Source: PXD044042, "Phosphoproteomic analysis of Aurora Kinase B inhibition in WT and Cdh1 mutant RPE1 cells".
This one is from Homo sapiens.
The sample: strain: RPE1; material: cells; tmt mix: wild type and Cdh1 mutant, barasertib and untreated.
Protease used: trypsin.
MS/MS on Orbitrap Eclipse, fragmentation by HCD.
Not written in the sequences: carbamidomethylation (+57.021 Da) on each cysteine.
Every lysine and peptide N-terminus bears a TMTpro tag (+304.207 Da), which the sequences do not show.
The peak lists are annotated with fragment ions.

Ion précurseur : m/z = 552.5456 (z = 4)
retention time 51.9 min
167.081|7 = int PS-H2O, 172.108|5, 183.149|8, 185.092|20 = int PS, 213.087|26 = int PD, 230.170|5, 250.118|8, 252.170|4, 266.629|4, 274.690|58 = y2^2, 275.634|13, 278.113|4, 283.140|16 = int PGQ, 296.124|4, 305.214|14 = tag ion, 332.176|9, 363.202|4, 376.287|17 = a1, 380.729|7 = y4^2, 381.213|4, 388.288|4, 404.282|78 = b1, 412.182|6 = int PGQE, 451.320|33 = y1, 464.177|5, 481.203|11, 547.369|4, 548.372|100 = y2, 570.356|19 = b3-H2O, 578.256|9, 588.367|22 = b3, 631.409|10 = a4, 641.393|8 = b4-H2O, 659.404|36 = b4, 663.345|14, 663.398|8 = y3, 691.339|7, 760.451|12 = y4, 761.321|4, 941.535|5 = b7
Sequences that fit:
#1 VPSAPGQES[+79.9663]PIPDPK, 99%
PTMs: phosphorylation on S9 | Chemical formula: C83[13C]14H158N19[15N]4O32P | Error: +0.0 ppm | Bonds covered: 8 of 14 | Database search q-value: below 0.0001 | From protein: Microtubule-associated protein 1A (MAP1A, P78559) | Species: Homo sapiens